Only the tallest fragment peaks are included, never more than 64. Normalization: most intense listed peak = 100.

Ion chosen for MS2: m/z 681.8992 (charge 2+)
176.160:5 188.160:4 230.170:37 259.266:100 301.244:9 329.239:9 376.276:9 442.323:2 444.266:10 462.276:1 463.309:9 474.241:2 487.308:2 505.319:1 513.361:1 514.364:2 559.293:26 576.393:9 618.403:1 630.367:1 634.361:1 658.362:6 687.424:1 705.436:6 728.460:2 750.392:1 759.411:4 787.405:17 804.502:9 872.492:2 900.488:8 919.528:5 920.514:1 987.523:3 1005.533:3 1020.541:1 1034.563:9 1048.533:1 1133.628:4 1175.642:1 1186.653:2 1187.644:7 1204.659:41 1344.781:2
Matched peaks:
376.28,y_1
463.31,y_2
576.39,y_3
705.44,y_4
804.50,y_5
919.53,y_6
1034.56,y_7
329.24,b_1
444.27,b_2
559.29,b_3
658.36,b_4
787.41,b_5
900.49,b_6
987.52,b_7
687.42,y_4-H2O
301.24,a_1
630.37,a_4
759.41,a_5
872.49,a_6
230.17,cleaved tag
Match: (tmt)-VDDVELSK(tmt), almost certain, 99%
Chemical formula: C54[13C]8H105N11[15N]2O20; Calculated mass: 1361.7808 Da; Precursor mass error: +2.2 ppm; Matched intensity: 50%; Bond coverage: 7 of 7; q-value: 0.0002; Protein: ATP-dependent Clp protease ATP-binding subunit ClpX (clpX, P50866); Position in protein: 102-109; Observed mass: 1361.784 Da; Order not fixed by the main ion series: none

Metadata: Organism(s): Bacillus subtilis PY79. The sample: strain: PY79; material: mature spores; extract: high pH reversed-phase peptide fraction; fraction: 2. Enzyme: trypsin. Measured on Orbitrap Fusion.